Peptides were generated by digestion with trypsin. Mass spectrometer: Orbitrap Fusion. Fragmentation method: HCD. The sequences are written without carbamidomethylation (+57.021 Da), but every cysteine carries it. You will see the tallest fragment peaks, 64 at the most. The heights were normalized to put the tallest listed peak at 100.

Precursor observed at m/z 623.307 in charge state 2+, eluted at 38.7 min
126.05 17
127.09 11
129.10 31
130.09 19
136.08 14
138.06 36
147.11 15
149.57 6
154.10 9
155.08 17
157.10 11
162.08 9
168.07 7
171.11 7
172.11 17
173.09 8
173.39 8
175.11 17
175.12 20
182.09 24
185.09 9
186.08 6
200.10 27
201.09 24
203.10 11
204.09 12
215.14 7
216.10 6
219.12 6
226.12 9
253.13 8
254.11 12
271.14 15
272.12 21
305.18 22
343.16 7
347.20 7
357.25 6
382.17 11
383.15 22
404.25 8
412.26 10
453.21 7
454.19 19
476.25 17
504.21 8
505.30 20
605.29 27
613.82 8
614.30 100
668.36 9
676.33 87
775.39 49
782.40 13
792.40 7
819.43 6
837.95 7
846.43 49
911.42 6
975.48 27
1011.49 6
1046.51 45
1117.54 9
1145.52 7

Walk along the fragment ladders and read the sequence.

The 2+ precursor ion, m/z 623.307, has neutral mass 1244.599 Da.

y ladder from the C-terminus, baseline water + proton = 19.018:
y1 175.12: +156.10 = R
y3 347.20: +172.08 = a gap that could be A + T
y4 476.25: +129.05 = E
y5 605.29: +129.04 = E
y6 676.33: +71.04 = A
y7 775.39: +99.06 = V
y8 846.43: +71.04 = A
y9 975.48: +129.05 = E
y10 1046.51: +71.03 = A
y11 1117.54: +71.03 = A
MH+ - last y ion: 128.07 = Q

In the b series, reading runs from the N-terminus and begins at a proton (1.007):
b2 200.10: +199.09 = a gap that could be A + Q
b3 271.14: +71.04 = A

So far the sequence reads QAAEAVAEE[gap 172.08]R, with masses in place of the unread parts.

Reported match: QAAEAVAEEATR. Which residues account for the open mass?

AT accounts for the 172.08 gap (calc. 172.085).
The peptide's calculated mass is 1244.600 Da.

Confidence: almost certain
Matched peaks: {"155.08": "int(AT-H2O)", "171.11": "int(AV)", "172.11": "a2", "173.09": "int(AT)", "175.12": "y1", "182.09": "b2-H2O", "200.10": "b2", "201.09": "int(AE)", "253.13": "b3-H2O", "254.11": "b3-NH3", "271.14": "b3", "272.12": "int(AAE)", "343.16": "int(AAEA)", "347.20": "y3", "382.17": "b4-H2O", "383.15": "b4-NH3", "453.21": "b5-H2O", "454.19": "b5-NH3", "476.25": "y4", "605.29": "y5", "614.30": "prec-H2O 2+", "676.33": "y6", "775.39": "y7", "846.43": "y8", "975.48": "y9", "1046.51": "y10", "1117.54": "y11"}